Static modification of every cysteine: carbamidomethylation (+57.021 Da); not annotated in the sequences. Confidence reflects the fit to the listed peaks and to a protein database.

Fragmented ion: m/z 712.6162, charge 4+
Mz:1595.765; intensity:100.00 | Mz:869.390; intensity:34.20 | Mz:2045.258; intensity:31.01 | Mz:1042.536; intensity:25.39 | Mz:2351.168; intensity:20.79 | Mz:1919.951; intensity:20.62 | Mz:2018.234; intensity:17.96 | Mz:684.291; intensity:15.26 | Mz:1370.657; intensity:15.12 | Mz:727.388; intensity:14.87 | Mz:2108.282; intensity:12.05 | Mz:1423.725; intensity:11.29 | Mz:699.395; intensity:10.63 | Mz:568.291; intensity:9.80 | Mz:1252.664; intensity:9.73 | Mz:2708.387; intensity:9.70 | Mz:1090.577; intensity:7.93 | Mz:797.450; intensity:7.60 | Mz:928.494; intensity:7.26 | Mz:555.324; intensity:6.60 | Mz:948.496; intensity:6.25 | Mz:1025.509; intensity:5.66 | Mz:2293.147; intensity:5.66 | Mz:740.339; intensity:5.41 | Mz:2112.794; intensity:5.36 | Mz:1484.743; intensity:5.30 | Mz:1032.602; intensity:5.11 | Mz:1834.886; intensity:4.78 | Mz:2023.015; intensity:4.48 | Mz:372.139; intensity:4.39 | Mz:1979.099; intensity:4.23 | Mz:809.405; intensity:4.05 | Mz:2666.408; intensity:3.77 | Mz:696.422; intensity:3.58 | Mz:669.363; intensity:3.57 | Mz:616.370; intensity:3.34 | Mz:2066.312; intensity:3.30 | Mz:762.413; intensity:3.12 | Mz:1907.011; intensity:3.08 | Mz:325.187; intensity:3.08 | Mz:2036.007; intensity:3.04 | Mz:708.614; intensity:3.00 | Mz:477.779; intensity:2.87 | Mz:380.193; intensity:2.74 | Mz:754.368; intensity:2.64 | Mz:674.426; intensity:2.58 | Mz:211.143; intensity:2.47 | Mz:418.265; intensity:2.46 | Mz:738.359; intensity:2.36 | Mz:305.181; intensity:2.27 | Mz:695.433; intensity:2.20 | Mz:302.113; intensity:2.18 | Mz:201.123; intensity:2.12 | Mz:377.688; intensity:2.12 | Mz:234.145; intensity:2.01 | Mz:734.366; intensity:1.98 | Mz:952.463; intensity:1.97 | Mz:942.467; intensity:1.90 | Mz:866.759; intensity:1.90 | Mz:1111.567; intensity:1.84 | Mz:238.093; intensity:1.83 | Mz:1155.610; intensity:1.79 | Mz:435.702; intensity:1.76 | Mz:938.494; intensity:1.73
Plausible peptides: {"RYFTWDPTRFPQPLNMLEHLASK": "99%"}
Calculated monoisotopic mass: 2846.4326 Da
Precursor error: +1.1 ppm
Backbone bonds with an ion: 14 of 22
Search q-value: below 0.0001
Neutral mass: 2846.436 Da
Residues the ladder does not order: R1-T4, P7-F10, L17-E18, S22-K23
Matched peaks:
201.123,y4-NH3++
211.143,internal-PL
234.145,y2
302.113,internal-WD
305.181,y3
325.187,internal-PLN
377.688,b5++
380.193,internal-LEH
418.265,y4
555.324,y5
568.291,b4
727.388,internal-PTRFPQ
734.366,b11++
754.368,b5
797.450,y7
869.390,b6
928.494,y8
1025.509,y9-NH3
1042.536,y9
1155.610,y10
1252.664,y11
1370.657,b10
1595.765,b12
1919.951,b15
2293.147,b18

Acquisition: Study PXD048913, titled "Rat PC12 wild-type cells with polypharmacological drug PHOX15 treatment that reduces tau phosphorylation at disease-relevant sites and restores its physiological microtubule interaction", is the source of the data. Species of origin: Rattus norvegicus. For digestion, trypsin was used. Source instrument: Q Exactive.